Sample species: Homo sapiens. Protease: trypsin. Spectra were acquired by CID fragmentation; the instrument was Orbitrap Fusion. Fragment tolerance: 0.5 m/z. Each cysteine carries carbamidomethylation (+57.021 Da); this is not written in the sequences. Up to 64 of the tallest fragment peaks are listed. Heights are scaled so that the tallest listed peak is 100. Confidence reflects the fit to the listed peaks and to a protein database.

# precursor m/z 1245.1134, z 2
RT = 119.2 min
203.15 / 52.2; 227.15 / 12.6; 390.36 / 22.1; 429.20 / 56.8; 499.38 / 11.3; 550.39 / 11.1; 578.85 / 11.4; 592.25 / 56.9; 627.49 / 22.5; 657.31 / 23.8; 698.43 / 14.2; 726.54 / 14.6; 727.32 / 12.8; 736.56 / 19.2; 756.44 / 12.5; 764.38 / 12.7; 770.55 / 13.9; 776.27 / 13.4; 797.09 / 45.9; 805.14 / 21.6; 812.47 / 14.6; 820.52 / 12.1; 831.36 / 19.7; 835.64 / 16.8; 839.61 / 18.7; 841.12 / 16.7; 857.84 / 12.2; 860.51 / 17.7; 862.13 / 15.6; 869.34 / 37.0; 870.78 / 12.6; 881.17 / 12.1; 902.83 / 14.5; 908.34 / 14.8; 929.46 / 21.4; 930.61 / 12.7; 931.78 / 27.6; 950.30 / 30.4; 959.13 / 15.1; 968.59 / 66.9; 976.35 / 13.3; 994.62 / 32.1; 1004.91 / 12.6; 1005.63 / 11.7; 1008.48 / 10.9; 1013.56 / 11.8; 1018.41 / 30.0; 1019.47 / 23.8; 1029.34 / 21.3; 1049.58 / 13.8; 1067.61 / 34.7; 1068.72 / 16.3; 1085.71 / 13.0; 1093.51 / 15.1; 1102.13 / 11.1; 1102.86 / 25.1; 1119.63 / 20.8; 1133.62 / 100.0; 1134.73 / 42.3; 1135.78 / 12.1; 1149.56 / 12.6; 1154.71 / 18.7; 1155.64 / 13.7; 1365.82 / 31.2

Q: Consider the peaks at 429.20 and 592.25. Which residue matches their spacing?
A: The spacing comes out at 163.05. That corresponds to tyrosine (Y), residue mass 163.06.

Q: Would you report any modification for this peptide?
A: The answer is no.

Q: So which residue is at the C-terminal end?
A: Serine (S)

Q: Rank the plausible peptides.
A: VLEPSETLVVSSETPTEVYPEPS
ID confidence: secure

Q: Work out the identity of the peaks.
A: 203.15 y2; 429.20 y4; 592.25 y5; 627.49 a6; 756.44 b7; 820.52 y7; 869.34 b8; 968.59 b9; 1018.41 y9; 1019.47 y9 iso1; 1049.58 b10-18; 1067.61 b10; 1068.72 b10 iso1; 1119.63 y10; 1154.71 b11; 1155.64 b11 iso1

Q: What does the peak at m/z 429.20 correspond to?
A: Peak at m/z 429.20, assigned y4: the last 4 residues (PEPS), charge 1+.